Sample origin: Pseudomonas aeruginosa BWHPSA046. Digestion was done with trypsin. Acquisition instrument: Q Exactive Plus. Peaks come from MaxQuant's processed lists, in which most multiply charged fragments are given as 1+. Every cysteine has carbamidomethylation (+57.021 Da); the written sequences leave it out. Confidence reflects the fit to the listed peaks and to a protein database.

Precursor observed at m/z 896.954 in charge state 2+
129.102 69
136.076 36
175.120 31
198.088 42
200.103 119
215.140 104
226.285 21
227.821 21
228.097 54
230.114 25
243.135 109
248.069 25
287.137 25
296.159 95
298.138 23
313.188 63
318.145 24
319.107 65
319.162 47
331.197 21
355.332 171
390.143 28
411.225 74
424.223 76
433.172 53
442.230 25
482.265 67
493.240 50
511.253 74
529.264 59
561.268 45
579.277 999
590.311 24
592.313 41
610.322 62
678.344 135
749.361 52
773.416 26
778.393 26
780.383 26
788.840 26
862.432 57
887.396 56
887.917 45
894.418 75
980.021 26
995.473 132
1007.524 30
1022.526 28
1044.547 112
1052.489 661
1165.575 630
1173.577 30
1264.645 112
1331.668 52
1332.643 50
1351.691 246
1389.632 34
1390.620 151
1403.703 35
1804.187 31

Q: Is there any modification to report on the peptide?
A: None.

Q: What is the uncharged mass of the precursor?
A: It comes to 1791.893 Da, via (m/z − 1.00728) × 2.

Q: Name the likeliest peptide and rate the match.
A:
1. ELAQSVLGTTDVPYGDK - 99%

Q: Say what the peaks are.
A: {"129.102": "y1-H2O", "136.076": "Imm-Y", "200.103": "AQ internal", "215.140": "a2", "243.135": "b2", "287.137": "AQS internal", "296.159": "b3-H2O", "313.188": "LAQ internal", "318.145": "PYG internal", "319.162": "y3", "424.223": "b4-H2O", "433.172": "PYGD internal", "442.230": "b4", "511.253": "b5-H2O", "529.264": "b5", "561.268": "y5-H2O", "579.277": "y5", "610.322": "b6-H2O", "678.344": "y6", "894.418": "y8", "995.473": "y9", "1052.489": "y10", "1165.575": "y11", "1264.645": "y12", "1351.691": "y13"}

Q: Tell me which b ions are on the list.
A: b2, b4 and b5.

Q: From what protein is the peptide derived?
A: Lysine--tRNA ligase (lysS, Q9HXU0), residues 296 to 312.